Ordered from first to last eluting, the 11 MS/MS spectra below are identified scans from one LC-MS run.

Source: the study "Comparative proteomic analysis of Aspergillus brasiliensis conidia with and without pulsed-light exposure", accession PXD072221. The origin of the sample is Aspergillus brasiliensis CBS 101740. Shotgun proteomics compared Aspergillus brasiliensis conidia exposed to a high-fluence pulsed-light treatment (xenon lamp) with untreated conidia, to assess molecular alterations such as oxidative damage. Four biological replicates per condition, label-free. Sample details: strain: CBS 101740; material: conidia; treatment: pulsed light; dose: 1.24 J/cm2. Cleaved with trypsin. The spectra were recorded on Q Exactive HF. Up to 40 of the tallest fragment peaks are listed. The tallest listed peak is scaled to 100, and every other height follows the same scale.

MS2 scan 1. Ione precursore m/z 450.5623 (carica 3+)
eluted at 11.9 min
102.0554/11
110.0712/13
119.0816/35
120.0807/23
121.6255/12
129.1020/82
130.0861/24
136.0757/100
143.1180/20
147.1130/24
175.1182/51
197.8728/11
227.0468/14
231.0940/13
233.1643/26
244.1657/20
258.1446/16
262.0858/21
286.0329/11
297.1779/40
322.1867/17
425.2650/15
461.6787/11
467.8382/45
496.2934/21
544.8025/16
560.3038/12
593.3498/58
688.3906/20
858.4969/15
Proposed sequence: TC[+57.0215]TEGLKGNIEK 90%
Explained intensity: 28%; Source protein: malate dehydrogenase (ASPBRDRAFT_67945, A0A1L9UC22)
Explained peaks:
102.0554 imm(E)
129.1020 y1-H2O
130.0861 y1-NH3
147.1130 y1
258.1446 y2-H2O
262.0858 b2
544.8025 y10^2
560.3038 y5
858.4969 y8

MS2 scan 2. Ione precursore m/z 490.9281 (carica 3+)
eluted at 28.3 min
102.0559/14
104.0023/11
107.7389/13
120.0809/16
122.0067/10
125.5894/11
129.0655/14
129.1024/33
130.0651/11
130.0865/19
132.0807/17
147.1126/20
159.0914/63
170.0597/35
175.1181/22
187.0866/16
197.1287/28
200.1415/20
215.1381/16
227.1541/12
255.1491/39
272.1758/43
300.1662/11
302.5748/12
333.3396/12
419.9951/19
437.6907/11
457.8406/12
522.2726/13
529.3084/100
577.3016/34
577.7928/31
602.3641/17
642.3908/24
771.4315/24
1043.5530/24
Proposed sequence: KASIEQQWIDPR 90%
Explained intensity: 37%; Source protein: Septin-type G domain-containing protein (ASPBRDRAFT_45605, A0A1L9UCF7)
Explained peaks:
102.0559 imm(E)
159.0914 imm(W)
175.1181 y1
200.1415 b2
255.1491 y2-NH3
272.1758 y2
529.3084 b5

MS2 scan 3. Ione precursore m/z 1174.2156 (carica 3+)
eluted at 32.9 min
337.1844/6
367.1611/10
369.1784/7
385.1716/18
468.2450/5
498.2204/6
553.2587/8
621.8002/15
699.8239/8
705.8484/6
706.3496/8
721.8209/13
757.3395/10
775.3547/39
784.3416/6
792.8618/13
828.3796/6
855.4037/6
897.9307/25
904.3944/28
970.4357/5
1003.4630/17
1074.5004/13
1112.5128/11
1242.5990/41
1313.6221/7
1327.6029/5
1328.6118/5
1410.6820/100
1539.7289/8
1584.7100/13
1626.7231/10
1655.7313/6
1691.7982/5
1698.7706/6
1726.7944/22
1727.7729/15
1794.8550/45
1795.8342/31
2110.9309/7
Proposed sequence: AAPAAEESKQESQAADAAPASEPAPAAVEPETSGER 90%
Explained intensity: 84%; Source protein: Acetyltransferase component of pyruvate dehydrogenase complex (ASPBRDRAFT_42030, A0A1L9UKU3)
Explained peaks:
337.1844 int PAPA
369.1784 int PAAE
385.1716 int PASE
468.2450 int PAAVE
498.2204 int PAAEE
553.2587 int PASEPA
621.8002 y12^2
699.8239 b14^2
705.8484 y14^2
706.3496 y14^2 iso1
757.3395 y7-H2O
775.3547 y7
784.3416 b16-NH3^2
792.8618 b16^2
828.3796 b17^2
855.4037 b9
897.9307 y18^2
904.3944 y8
1003.4630 y9
1074.5004 y10
1112.5128 b11
1242.5990 y12
1313.6221 y13
1327.6029 b13
1328.6118 b13 iso1
1410.6820 y14
1539.7289 y15
1584.7100 b16
1655.7313 b17
1726.7944 b18
1794.8550 y18
2110.9309 b22

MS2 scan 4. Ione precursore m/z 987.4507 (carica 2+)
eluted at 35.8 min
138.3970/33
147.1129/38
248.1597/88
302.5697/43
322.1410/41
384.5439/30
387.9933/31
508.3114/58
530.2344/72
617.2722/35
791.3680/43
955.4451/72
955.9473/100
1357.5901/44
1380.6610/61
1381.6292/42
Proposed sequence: TYGAHSSETM[+15.9949]QAADFLTK 90%
Explained intensity: 73%; Source protein: Nephrocystin 3-like N-terminal domain-containing protein (ASPBRDRAFT_162737, A0A1L9U5M6)
Explained peaks:
147.1129 y1
248.1597 y2
322.1410 b3
508.3114 y4
530.2344 b5
617.2722 b6
791.3680 y14^2
955.4451 parent-CH4SO^2
955.9473 parent-CH4SO^2 iso1
1380.6610 y13-CH4SO

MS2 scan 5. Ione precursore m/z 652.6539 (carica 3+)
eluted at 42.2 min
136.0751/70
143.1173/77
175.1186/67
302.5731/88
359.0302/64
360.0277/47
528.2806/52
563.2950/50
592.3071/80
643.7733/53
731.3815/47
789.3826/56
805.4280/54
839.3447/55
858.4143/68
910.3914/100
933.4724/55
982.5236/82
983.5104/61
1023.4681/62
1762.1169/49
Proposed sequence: AVTEHDDAALQELMEKR 90%
Explained intensity: 39%; Source protein: Eukaryotic translation initiation factor 2 subunit alpha (ASPBRDRAFT_38217, A0A1L9UW80)
Explained peaks:
143.1173 a2
175.1186 y1
563.2950 y4
805.4280 y6
839.3447 b8
910.3914 b9
933.4724 y7
1023.4681 b10

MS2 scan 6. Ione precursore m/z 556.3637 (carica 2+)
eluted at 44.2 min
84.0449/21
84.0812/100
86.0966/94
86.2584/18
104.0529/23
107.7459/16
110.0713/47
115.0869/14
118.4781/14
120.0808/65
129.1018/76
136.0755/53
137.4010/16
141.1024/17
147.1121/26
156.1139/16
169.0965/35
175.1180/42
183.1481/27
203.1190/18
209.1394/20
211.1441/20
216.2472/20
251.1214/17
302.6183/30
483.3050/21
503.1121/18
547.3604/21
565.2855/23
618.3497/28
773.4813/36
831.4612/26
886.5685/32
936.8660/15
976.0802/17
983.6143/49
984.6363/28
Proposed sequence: KPLTGLLTLR 90%
Explained intensity: 34%; Source protein: protein kinase C (ASPBRDRAFT_33469, A0A1L9U914)
Explained peaks:
84.0812 imm(K-NH3)
86.0966 imm(L/I)
175.1180 y1
483.3050 y9-H2O^2
547.3604 parent-H2O^2
773.4813 y7
886.5685 y8
983.6143 y9

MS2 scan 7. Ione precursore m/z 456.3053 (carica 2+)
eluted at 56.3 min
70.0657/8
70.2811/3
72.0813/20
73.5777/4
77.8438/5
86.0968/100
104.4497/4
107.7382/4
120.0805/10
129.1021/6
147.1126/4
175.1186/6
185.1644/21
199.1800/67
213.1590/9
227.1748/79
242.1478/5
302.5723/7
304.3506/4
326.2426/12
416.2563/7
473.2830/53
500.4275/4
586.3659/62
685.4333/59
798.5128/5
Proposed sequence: ILVIGALGR 99%
Explained intensity: 89%; Source protein: Saccharopine dehydrogenase [NAD(+), L-lysine-forming] (ASPBRDRAFT_51745, A0A1L9UWK4)
Explained peaks:
72.0813 imm(V)
86.0968 imm(L/I)
175.1186 y1
185.1644 int LV-CO
199.1800 a2
213.1590 int LV
227.1748 b2
242.1478 int IGA
326.2426 b3
416.2563 y4
473.2830 y5
586.3659 y6
685.4333 y7
798.5128 y8

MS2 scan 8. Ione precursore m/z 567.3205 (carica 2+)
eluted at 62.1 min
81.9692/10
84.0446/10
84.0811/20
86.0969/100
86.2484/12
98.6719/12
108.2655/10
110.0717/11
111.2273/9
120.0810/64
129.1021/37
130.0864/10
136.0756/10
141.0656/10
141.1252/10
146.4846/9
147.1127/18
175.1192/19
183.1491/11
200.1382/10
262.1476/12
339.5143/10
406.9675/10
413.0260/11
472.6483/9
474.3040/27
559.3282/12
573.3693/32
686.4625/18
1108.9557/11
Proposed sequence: ADFNIVLVSR 99%
Explained intensity: 49%; Source protein: Very-long-chain 3-oxoacyl-CoA reductase (ASPBRDRAFT_52022, A0A1L9UXM3)
Explained peaks:
86.0969 imm(L/I)
120.0810 imm(F)
175.1192 y1
262.1476 y2
474.3040 y4
573.3693 y5
686.4625 y6

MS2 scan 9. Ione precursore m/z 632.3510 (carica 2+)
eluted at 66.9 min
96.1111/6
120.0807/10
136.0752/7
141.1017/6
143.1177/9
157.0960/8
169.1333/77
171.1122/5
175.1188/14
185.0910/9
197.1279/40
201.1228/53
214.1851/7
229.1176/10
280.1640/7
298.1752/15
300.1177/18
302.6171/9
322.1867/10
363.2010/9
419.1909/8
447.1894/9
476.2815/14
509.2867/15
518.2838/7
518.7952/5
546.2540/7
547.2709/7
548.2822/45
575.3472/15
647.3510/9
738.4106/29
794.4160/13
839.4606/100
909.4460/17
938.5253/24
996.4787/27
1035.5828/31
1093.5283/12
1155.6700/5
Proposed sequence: DIPVTYVLSTR 99%
Explained intensity: 62%; Source protein: AB hydrolase-1 domain-containing protein (ASPBRDRAFT_45142, A0A1L9UDX2)
Explained peaks:
136.0752 imm(Y)
169.1333 int PV-CO
175.1188 y1
197.1279 int PV
201.1228 a2
229.1176 b2
298.1752 a3
363.2010 y3
476.2815 y4
509.2867 y9-H2O^2
575.3472 y5
738.4106 y6
839.4606 y7
938.5253 y8
1035.5828 y9
Likely also present: VAPSDFVPEFR (2+, m/z 632.32): b2 171.1122, y2 322.1867, y4 548.2822, y5 647.3510, y6 794.4160, y7 909.4460, y8 996.4787, y9 1093.5283

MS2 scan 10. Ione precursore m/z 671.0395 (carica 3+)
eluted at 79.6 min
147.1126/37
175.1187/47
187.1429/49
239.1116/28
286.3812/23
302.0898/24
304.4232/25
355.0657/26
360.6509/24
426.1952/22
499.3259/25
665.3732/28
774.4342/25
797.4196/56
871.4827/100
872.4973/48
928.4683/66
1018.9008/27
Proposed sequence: GFHVSLVGMVLPNDVISVK 90%
Explained intensity: 37%; Source protein: Fatty acid synthase subunit beta (ASPBRDRAFT_194025, A0A1L9UV02)
Explained peaks:
147.1126 y1
426.1952 int PNDV
774.4342 y7
871.4827 y8
928.4683 b9

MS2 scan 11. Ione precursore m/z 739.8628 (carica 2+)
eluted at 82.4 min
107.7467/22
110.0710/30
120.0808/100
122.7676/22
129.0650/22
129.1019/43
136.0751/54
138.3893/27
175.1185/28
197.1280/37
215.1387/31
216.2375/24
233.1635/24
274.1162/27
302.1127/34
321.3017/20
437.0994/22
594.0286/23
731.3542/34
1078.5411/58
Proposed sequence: DWVTFVGGQWAGR 90%
Explained intensity: 44%; Source protein: Uncharacterized protein (ASPBRDRAFT_31896, A0A1L9UED0)
Explained peaks:
120.0808 imm(F)
129.0650 int AG
175.1185 y1
274.1162 a2
302.1127 b2
731.3542 y7
1078.5411 y10